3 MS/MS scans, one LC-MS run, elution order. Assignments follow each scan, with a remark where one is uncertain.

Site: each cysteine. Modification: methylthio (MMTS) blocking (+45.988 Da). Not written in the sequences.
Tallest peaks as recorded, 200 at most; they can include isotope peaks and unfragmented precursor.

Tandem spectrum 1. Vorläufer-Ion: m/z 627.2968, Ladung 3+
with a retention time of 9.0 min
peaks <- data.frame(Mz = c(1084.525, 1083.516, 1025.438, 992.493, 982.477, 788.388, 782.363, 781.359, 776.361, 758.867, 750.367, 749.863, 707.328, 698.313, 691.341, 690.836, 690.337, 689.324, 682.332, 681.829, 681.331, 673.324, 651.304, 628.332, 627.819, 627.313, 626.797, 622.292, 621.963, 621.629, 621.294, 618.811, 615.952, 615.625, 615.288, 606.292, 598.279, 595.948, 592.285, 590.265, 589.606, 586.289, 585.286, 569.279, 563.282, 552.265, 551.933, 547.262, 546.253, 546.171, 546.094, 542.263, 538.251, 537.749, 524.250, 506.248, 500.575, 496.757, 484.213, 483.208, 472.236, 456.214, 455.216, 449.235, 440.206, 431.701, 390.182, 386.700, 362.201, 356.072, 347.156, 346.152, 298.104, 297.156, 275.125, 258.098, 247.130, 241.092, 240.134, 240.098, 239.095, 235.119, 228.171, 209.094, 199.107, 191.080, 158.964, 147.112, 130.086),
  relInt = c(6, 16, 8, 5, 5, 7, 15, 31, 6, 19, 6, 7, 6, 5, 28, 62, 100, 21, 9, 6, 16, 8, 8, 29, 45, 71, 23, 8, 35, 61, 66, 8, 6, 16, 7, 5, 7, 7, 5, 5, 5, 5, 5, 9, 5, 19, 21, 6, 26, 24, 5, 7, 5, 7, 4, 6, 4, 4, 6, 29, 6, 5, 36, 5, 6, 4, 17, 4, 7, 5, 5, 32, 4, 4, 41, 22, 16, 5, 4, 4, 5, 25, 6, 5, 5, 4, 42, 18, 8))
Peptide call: EPHHPAQTGHVSH[+15.9949]SSQK
ID confidence: 0.45
Next best: EPHHPAQTGH[+15.9949]VSHSSQK (0.25)
The peaks do not settle the modification site.
Peak assignments, assuming the first: 690.337 y13++; 621.294 parent-H2O+++; 690.836 y13++ iso1; 621.629 parent-H2O+++ iso1; 275.125 int HH; 621.963 parent-H2O+++ iso2; 346.152 b3-H2O; 483.208 b4-H2O; 691.341 y13++ iso2; 235.119 int PH; 689.324 y6; 551.933 y15+++; 552.265 y15+++ iso1; 758.867 y14++; 147.112 y1; 390.182 b7-H2O++; 1083.516 y10; 247.130 int HH-CO; 681.331 y13-H2O++; 682.332 y13-H2O++ iso2; 130.086 y1-NH3; 622.292 parent-H2O+++ iso3; 651.304 b6-H2O; 788.388 y7; 542.263 y10++; 749.863 y14-H2O++; 362.201 y3; 537.749 b10-H2O++; 598.279 b5; 707.328 b13-H2O++; 750.367 y14-H2O++ iso1; 681.829 y13-H2O++ iso1; 484.213 b4-H2O iso1; 506.248 y14+++; 1084.525 y10 iso1; 449.235 y4; 241.092 int SH[+15.9949]; 199.107 a2; 347.156 b3-H2O iso1; 592.285 int PAQTGH; 606.292 y11++; 538.251 b10-H2O++ iso1; 982.477 y9; 209.094 b2-H2O; 297.156 int PAQ

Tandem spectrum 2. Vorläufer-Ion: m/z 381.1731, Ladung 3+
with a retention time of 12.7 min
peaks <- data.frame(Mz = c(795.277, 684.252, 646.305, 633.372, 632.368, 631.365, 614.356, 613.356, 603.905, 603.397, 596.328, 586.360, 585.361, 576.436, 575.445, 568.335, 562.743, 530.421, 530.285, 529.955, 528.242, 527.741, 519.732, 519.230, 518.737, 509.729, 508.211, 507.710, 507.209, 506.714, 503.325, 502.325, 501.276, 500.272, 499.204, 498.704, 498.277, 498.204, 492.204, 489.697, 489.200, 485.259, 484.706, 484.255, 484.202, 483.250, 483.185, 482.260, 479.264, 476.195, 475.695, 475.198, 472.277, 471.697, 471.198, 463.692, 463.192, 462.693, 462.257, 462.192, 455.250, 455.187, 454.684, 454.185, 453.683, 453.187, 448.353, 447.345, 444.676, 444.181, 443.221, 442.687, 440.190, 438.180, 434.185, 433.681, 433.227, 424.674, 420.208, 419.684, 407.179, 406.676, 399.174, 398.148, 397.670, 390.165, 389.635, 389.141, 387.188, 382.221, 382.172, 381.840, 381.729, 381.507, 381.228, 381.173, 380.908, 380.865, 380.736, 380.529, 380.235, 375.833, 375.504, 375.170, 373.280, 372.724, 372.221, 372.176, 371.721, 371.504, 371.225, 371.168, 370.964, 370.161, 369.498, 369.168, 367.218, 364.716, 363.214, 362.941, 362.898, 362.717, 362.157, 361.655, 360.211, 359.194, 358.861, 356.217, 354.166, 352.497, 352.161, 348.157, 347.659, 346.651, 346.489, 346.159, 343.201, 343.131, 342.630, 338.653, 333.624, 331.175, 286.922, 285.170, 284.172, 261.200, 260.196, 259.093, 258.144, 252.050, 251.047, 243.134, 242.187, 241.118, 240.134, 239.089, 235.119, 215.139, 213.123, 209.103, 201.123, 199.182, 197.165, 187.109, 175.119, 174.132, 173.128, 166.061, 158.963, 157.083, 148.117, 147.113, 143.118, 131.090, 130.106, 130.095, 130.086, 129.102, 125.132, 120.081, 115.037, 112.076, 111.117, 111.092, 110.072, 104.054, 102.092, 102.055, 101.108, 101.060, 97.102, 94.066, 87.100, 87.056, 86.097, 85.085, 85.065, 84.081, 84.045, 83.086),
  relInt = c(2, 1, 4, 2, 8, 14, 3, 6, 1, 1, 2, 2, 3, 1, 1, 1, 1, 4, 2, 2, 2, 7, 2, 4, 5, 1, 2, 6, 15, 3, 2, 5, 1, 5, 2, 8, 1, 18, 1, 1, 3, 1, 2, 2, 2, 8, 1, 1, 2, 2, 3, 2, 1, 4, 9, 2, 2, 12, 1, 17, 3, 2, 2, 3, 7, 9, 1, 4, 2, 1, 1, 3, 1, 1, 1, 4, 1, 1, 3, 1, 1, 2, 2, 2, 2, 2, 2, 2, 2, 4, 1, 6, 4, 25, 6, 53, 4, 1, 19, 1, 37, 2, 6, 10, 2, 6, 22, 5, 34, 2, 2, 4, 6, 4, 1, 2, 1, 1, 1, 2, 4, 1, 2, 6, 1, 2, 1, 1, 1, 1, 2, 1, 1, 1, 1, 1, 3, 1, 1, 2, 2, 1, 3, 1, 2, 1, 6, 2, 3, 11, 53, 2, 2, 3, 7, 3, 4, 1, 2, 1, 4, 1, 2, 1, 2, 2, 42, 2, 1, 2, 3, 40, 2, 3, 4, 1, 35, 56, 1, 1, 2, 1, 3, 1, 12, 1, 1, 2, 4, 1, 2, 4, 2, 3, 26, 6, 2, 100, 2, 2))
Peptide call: SLEKPEGSEK + a calcium ion in place of two protons (+37.947 Da) (site open)
ID confidence: 0.90
Protein: PHD finger protein 3 (PHF3, Q92576)
Peak assignments: 84.081 imm K-NH3; 129.102 y1-H2O; 381.173 parent+++; 173.128 a2; 147.113 y1; 130.086 y1-NH3; 86.097 imm L/I; 381.507 parent+++ iso1; 498.204 b9++; 462.192 y8-H2O++; 462.693 y8-H2O++ iso1; 375.170 parent-H2O+++; 471.198 y8++; 498.704 b9++ iso1; 527.741 y9++; 85.085 imm K-NH3 iso1; 361.655 b6++; 381.840 parent+++ iso2; 375.504 parent-H2O+++ iso1; 518.737 y9-H2O++; 130.106 y1-H2O iso1; 433.681 b8++; 101.108 imm K; 519.230 y9-NH3++; 201.123 b2; 471.697 y8++ iso1; 258.144 y2-H2O; 148.117 y1 iso1; 489.200 b9-H2O++; 420.208 y4; 131.090 y1-NH3 iso1; 362.157 b6++ iso1; 528.242 y9++ iso1; 174.132 a2 iso1; 102.055 imm E; 519.732 y9-NH3++ iso1; 397.670 y7-H2O++; 463.192 y8-H2O++ iso2; 406.676 y7++; 333.624 y6-H2O++; 390.165 b7++; 352.161 y9+++; 87.100 imm L/I iso1; 84.045 imm E-H2O; 499.204 b9++ iso2; 424.674 b8-H2O++; 342.630 y6++; 382.172 parent+++ iso3; 407.179 y7++ iso1; 346.159 y3-NH3; 489.697 b9-H2O++ iso1; 343.131 y6++ iso1; 352.497 y9+++ iso1; 684.252 y6; 434.185 b8++ iso1

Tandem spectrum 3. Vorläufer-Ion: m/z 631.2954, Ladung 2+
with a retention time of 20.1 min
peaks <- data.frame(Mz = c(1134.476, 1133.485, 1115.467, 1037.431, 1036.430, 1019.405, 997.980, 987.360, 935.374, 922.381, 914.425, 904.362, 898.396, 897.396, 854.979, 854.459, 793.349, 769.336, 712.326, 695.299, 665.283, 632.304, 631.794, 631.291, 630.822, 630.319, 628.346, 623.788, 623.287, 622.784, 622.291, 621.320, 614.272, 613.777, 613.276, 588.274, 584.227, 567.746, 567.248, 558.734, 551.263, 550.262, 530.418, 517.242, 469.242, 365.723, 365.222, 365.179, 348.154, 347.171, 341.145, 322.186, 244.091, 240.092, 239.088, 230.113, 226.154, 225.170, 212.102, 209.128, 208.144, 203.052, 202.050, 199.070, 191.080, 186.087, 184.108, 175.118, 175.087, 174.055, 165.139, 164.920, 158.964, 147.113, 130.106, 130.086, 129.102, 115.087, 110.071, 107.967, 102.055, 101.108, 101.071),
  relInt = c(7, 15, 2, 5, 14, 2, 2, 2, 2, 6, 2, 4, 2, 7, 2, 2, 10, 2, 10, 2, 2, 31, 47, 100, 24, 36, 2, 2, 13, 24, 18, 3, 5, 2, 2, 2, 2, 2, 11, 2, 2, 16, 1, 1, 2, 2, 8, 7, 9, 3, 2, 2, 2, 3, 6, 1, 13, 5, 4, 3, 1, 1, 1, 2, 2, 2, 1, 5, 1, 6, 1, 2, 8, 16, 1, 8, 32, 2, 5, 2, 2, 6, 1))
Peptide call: KPNEGADGQW[+31.9898]K
ID confidence: 0.90
Molecular formula: C53H80N16O20; Bond coverage: 9 of 10; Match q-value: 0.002; Protein: SERPINE1 mRNA-binding protein 1 (SERBP1, Q8NC51); Order not fixed by the main ion series: G5-A6
Peak assignments: 631.291 parent++; 631.794 parent++ iso1; 129.102 y1-H2O; 622.784 parent-NH3++; 622.291 parent-H2O++; 550.262 y4; 147.113 y1; 1133.485 y10; 1036.430 y9; 226.154 b2; 623.287 parent-NH3++ iso1; 567.248 y10++; 712.326 b7; 793.349 y7; 348.154 y2-NH3; 130.086 y1-NH3; 897.396 b9; 365.179 y2; 101.108 a1; 922.381 y8; 1037.431 y9 iso1; 904.362 y8-H2O; 212.102 int PN; 209.128 b2-NH3; 347.171 y2-H2O; 551.263 y4 iso1; 1019.405 y9-NH3; 322.186 b3-H2O; 558.734 y10-NH3++; 102.055 imm E; 898.396 b9 iso1; 341.145 int PNE; 665.283 y5; 469.242 b4; 769.336 b8; 567.746 y10++ iso1; 695.299 b7-NH3; 584.227 int PNEGAD; 623.788 parent-NH3++ iso2; 1115.467 b10; 186.087 int GQ; 244.091 int NE; 184.108 int PN-CO; 130.106 y1-H2O iso1; 101.071 imm Q; 208.144 b2-H2O

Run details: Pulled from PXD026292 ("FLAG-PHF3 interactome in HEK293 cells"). Origin (species): Homo sapiens. The study identifies PHF3 as a reader of the phosphorylated RNA polymerase II C-terminal domain and a regulator of transcription and mRNA stability. This dataset maps the PHF3 interactome: FLAG-tagged PHF3 was transiently expressed in HEK293T cells and immunoprecipitated with anti-FLAG beads, with empty-vector immunoprecipitations as controls, across several independent experiments. Recorded for this sample: strain: HEK293T; material: cells (anti-FLAG immunoprecipitate); time: 48 h after transfection. Protease: trypsin. Acquisition details: instrument Q Exactive, fragmentation HCD.